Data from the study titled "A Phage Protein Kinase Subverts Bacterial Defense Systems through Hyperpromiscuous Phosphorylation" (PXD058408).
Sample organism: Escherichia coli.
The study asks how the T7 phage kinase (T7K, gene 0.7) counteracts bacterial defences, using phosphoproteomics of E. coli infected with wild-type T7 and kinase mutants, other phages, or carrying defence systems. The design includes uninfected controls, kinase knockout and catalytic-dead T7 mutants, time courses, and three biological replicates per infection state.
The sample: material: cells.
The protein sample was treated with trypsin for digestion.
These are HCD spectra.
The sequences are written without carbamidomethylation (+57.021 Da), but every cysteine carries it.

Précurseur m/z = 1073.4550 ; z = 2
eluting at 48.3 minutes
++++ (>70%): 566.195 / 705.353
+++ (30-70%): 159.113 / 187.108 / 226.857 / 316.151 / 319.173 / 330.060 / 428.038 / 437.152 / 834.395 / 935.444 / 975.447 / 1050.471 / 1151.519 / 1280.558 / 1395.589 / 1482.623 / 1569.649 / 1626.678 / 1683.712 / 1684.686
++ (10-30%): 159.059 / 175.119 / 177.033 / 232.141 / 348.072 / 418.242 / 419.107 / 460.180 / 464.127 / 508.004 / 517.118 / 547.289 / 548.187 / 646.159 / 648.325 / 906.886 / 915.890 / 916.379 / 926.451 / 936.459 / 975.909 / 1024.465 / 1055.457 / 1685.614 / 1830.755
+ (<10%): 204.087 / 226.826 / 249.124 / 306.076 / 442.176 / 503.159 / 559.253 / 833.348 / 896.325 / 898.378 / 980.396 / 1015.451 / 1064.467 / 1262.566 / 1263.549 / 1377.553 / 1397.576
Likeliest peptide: SVEFGGSSDETDTEGTEVSGR
Est. probability: 99%
Molecular formula: C85H132N24O41
Calculated mass: 2144.8982 Da
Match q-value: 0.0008
Neutral mass: 2144.895 Da
Peak identities:
159.113,a_2
175.119,y_1
187.108,b_2
232.141,y_2
316.151,b_3
319.173,y_3
418.242,y_4
547.289,y_5
559.253,b_6-H2O
648.325,y_6
705.353,y_7
833.348,y_17-H2O 2+
834.395,y_8
906.886,y_18-H2O 2+
915.890,y_18 2+
935.444,y_9
1050.471,y_10
1151.519,y_11
1263.549,y_12-NH3
1280.558,y_12
1395.589,y_13
1482.623,y_14
1569.649,y_15
1626.678,y_16
1683.712,y_17
1830.755,y_18